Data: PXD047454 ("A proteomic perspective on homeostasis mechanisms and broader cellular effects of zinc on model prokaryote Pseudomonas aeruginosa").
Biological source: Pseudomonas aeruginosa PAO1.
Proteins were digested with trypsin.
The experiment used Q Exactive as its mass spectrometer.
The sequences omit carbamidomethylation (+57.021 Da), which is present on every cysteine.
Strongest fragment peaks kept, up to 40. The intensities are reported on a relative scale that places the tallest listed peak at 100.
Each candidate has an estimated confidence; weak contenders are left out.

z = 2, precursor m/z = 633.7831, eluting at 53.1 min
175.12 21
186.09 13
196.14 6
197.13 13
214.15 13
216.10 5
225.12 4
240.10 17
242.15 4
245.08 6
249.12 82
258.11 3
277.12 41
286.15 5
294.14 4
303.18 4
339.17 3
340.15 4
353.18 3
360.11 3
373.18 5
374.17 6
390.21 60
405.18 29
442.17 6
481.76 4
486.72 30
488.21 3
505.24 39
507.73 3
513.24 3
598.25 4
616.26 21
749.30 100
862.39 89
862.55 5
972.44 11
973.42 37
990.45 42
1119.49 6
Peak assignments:
175.12,y_1 +R
303.18,y_2 +Q
390.21,y_3 +S
505.24,y_4 +D
749.30,y_6 +DE
862.39,y_7 +L
990.45,y_8 +Q
1119.49,y_9 +E
277.12,b_2 +FE
405.18,b_3 +Q
286.15,y_2-NH3
373.18,y_3-NH3
488.21,y_4-NH3
972.44,y_8-H2O
973.42,y_8-NH3
486.72,y_8-H2O²⁺
616.26,b_5-NH3
249.12,a_2
214.15,internal-QL-CO
216.10,internal-SQ
240.10,internal-EQ-H2O
242.15,internal-QL
245.08,internal-DE
258.11,internal-EQ
360.11,internal-DED
Shortlist:
* FEQLDEDSQR, probability 0.99
Theoretical neutral mass: 1265.5524 Da; Error: -0.6 ppm; Share of listed intensity explained: 89%; Species: Pseudomonas aeruginosa; Observed mass: 1265.552 Da; Order taken from the database: D5-E6